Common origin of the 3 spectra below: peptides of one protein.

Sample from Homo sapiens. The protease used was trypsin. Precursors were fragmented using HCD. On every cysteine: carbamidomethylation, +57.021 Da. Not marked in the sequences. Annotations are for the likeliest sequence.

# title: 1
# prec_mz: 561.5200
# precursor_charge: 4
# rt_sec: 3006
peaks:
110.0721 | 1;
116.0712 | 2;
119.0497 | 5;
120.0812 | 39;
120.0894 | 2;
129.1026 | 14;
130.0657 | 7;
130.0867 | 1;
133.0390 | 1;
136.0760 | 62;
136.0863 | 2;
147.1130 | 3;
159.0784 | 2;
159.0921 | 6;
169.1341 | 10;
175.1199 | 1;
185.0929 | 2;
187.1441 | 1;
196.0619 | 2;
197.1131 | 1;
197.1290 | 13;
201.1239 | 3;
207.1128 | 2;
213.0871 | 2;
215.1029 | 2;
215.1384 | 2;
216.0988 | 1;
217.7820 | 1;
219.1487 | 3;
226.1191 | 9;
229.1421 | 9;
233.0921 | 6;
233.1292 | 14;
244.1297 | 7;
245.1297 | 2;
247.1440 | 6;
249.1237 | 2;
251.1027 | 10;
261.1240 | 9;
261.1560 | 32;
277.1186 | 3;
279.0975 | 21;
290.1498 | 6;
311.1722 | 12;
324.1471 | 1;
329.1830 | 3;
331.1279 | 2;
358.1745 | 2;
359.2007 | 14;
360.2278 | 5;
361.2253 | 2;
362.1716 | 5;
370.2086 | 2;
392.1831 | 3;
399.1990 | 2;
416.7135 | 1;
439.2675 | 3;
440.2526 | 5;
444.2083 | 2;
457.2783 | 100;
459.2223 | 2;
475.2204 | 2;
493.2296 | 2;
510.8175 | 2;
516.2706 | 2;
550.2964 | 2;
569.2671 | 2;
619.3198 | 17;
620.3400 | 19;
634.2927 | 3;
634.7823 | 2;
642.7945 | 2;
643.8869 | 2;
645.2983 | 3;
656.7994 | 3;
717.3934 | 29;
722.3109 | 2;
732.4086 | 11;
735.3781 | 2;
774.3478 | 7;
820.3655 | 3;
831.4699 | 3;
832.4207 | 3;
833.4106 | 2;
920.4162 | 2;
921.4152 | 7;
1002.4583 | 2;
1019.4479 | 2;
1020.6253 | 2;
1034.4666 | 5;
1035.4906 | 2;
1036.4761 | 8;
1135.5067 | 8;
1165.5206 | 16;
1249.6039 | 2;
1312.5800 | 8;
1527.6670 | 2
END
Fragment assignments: [(147.1130, "y1"), (261.1560, "y2"), (360.2278, "y3"), (457.2783, "y4"), (229.1421, "y4^2+"), (620.3400, "y5"), (717.3934, "y6"), (359.2007, "y6^2+"), (832.4207, "y7"), (416.7135, "y7^2+"), (279.0975, "b2"), (392.1831, "b3"), (493.2296, "b4"), (1036.4761, "b8"), (1165.5206, "b9"), (1312.5800, "b10"), (656.7994, "b10^2+"), (129.1026, "y1-18"), (130.0867, "y1-17"), (244.1297, "y2-17"), (439.2675, "y4-18"), (440.2526, "y4-17"), (475.2204, "b4-18"), (1019.4479, "b8-17"), (251.1027, "a2"), (169.1341, "internal PV-28"), (185.0929, "internal DP-28"), (187.1441, "internal IT-28"), (197.1290, "internal PV"), (213.0871, "internal DP"), (215.1029, "internal VD"), (215.1384, "internal IT"), (216.0988, "internal TN"), (219.1487, "internal FV-28"), (233.1292, "internal PY-28"), (247.1440, "internal FV"), (249.1237, "internal EF-28"), (261.1240, "internal PY"), (277.1186, "internal EF"), (311.1722, "internal PVN"), (329.1830, "internal ITN"), (331.1279, "internal TND"), (358.1745, "internal NDK"), (362.1716, "internal FVD"), (444.2083, "internal DITN"), (459.2223, "internal TNDK"), (120.0812, "imm F"), (136.0760, "imm Y"), (159.0921, "imm W")]
Best candidate: YDITNDKWEFVDPYPVNK
Match confidence: 0.99
Other possibilities: none in contention

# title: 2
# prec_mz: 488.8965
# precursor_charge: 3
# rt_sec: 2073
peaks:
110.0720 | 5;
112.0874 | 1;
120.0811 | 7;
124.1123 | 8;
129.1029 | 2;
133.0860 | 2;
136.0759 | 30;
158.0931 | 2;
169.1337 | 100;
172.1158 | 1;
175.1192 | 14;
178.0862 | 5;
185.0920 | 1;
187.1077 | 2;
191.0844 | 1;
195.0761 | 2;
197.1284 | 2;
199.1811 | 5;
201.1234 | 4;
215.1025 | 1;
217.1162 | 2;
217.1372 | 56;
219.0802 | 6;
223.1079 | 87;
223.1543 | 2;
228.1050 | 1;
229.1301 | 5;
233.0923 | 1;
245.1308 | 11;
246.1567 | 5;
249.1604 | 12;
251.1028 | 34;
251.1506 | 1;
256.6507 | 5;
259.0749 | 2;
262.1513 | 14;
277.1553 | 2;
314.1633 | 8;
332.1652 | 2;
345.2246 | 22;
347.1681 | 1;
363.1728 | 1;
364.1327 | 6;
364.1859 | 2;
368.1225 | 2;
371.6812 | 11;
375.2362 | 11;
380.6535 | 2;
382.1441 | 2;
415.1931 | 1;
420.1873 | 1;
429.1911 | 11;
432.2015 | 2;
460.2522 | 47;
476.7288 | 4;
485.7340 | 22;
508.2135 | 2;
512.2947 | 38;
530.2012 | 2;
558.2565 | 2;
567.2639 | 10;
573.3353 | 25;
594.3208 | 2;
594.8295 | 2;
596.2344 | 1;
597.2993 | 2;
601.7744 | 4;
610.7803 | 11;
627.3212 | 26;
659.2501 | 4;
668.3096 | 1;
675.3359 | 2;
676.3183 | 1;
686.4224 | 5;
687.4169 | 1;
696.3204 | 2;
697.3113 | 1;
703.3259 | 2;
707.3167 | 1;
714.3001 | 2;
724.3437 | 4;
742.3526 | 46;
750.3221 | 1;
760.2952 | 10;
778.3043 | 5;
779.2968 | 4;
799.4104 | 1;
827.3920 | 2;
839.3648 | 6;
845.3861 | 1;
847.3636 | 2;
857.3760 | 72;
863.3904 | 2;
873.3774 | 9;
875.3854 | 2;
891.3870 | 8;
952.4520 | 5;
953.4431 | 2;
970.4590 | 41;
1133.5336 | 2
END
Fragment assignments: [(175.1192, "y1"), (262.1513, "y2"), (375.2362, "y3"), (512.2947, "y4"), (256.6507, "y4^2+"), (627.3212, "y5"), (314.1633, "y5^2+"), (742.3526, "y6"), (371.6812, "y6^2+"), (857.3760, "y7"), (429.1911, "y7^2+"), (970.4590, "y8"), (485.7340, "y8^2+"), (1133.5336, "y9"), (567.2639, "y9^2+"), (610.7803, "y10^2+"), (245.1308, "b2"), (332.1652, "b3"), (158.0931, "y1-17"), (724.3437, "y6-18"), (839.3648, "y7-18"), (420.1873, "y7-18^2+"), (952.4520, "y8-18"), (953.4431, "y8-17"), (476.7288, "y8-18^2+"), (558.2565, "y9-18^2+"), (601.7744, "y10-18^2+"), (217.1372, "a2"), (191.0844, "internal MS-28"), (201.1234, "internal LS"), (219.0802, "internal MS"), (223.1079, "internal SY-28"), (223.1543, "internal HL-28"), (233.0923, "internal SY-18"), (249.1604, "internal YL-28"), (251.1028, "internal SY"), (251.1506, "internal HL"), (277.1553, "internal YL"), (364.1327, "internal MSY-18"), (364.1859, "internal SYL"), (368.1225, "internal N[Deamidated]DH"), (382.1441, "internal MSY"), (110.0720, "imm H"), (112.0874, "imm R-17"), (136.0759, "imm Y")]
Best candidate: LMSYLDN[Deamidated]DHLSR
Match confidence: 0.99
Other possibilities: none in contention

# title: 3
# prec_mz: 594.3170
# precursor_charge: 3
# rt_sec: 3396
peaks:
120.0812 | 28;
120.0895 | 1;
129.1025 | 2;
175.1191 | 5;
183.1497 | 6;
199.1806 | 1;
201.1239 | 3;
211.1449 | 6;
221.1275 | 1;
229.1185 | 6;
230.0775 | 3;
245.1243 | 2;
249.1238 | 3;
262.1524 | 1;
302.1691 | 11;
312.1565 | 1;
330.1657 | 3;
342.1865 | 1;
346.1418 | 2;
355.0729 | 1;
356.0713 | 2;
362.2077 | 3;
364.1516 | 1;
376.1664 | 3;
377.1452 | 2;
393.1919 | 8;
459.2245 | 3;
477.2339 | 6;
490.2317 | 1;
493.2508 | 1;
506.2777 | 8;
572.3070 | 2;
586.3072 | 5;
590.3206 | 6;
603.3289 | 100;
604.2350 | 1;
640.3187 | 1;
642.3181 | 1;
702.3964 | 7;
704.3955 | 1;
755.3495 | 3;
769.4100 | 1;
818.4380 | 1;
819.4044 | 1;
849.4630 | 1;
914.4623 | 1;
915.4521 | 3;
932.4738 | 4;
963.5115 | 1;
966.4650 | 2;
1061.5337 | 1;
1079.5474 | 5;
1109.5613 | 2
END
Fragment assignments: [(175.1191, "y1"), (262.1524, "y2"), (393.1919, "y3"), (506.2777, "y4"), (603.3289, "y5"), (302.1691, "y5^2+"), (702.3964, "y6"), (849.4630, "y7"), (963.5115, "y8"), (229.1185, "b2"), (330.1657, "b3"), (477.2339, "b4"), (590.3206, "b5"), (818.4380, "b7"), (932.4738, "b8"), (1079.5474, "b9"), (245.1243, "y2-17"), (376.1664, "y3-17"), (586.3072, "y5-17"), (312.1565, "b3-18"), (459.2245, "b4-18"), (572.3070, "b5-18"), (914.4623, "b8-18"), (915.4521, "b8-17"), (1061.5337, "b9-18"), (201.1239, "a2"), (183.1497, "internal PL-28"), (211.1449, "internal PL"), (221.1275, "internal TF-28"), (230.0775, "internal DN"), (249.1238, "internal TF"), (342.1865, "internal PLM"), (346.1418, "internal DTF-18"), (362.2077, "internal TFL"), (364.1516, "internal DTF"), (377.1452, "internal DNF"), (490.2317, "internal LDNF"), (120.0812, "imm F")]
Best candidate: LDTFLLDNFVPLMSR
Match confidence: 0.99
Other possibilities: none in contention

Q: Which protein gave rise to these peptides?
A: Kelch-like protein 15 (KLHL15, Q96M94).

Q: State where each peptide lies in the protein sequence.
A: LDTFLLDNFVPLMSR (154-168), LMSYLDNDHLSR (180-191), YDITNDKWEFVDPYPVNK (399-416).

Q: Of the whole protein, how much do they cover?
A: Residue count: 45 covered of 604 total (7%).